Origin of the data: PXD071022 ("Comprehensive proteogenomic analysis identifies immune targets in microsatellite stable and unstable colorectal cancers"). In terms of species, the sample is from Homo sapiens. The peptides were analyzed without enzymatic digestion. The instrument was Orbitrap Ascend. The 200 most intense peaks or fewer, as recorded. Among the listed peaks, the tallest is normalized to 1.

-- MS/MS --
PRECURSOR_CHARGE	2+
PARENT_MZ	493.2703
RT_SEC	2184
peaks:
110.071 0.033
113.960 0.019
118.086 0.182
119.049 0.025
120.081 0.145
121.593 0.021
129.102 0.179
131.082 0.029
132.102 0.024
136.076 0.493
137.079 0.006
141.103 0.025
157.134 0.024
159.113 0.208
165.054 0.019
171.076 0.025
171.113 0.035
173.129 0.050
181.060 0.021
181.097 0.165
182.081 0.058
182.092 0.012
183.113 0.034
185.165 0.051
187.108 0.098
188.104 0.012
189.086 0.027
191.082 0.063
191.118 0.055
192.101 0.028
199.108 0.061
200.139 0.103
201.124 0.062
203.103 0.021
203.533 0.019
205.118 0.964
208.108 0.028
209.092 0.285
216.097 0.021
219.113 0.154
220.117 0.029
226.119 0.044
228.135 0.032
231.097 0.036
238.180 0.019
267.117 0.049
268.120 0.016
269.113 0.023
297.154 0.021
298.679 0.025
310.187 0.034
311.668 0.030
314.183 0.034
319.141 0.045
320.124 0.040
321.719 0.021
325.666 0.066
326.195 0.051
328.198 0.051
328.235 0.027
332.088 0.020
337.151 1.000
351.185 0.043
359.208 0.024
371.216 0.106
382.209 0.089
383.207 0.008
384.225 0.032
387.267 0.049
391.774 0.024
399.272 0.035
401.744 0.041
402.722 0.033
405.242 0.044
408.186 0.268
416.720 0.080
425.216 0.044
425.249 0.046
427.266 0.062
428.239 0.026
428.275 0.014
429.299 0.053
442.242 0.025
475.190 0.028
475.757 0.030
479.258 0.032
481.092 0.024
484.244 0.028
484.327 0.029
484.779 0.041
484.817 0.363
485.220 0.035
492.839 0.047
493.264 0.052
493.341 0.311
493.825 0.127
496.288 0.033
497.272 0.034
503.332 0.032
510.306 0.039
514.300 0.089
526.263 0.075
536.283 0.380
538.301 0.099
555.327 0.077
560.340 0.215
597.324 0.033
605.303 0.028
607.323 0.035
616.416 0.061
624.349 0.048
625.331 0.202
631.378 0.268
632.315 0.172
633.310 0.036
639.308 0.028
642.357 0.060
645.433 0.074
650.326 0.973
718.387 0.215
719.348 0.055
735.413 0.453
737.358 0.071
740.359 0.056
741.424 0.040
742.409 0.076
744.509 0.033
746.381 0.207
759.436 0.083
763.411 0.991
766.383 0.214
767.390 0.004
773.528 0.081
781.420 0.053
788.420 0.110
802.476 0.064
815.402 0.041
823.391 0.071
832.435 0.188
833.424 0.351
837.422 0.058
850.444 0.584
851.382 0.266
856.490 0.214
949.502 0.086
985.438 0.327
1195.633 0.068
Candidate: EPQAKNISV (almost certain)
Formula: C42H72N12O15
Calculated monoisotopic mass: 984.5240 Da
Error: +2.1 ppm
Cleavages seen: 6 of 8
Source protein: DNA damage-binding protein 1 (DDB1, Q16531)
Protein's organism: Homo sapiens
Precursor neutral mass: 984.526 Da
Residues whose order the peaks leave open: K5-I7
Labelled peaks:
118.086: y1
173.129: int(IS-CO)
183.113: int(IS-H2O)
187.108: y2-H2O
199.108: a2
200.139: int(AK)
201.124: int(IS)
205.118: y2
209.092: b2-H2O
226.119: int(PQ)
228.135: int(NI)
297.154: int(PQA)
314.183: int(AKN)
325.666: b6-H2O 2+
328.198: int(QAK)
337.151: b3-H2O
371.216: y7-H2O 2+
382.209: b7-H2O 2+
408.186: b4-H2O
425.249: int(PQAK)
427.266: int(AKNI)
442.242: int(QAKN)
536.283: b5-H2O
560.340: y5
631.378: y6
650.326: b6-H2O
741.424: y7-H2O
742.409: y7-NH3
759.436: y7
763.411: b7-H2O
781.420: b7
850.444: b8-H2O
856.490: y8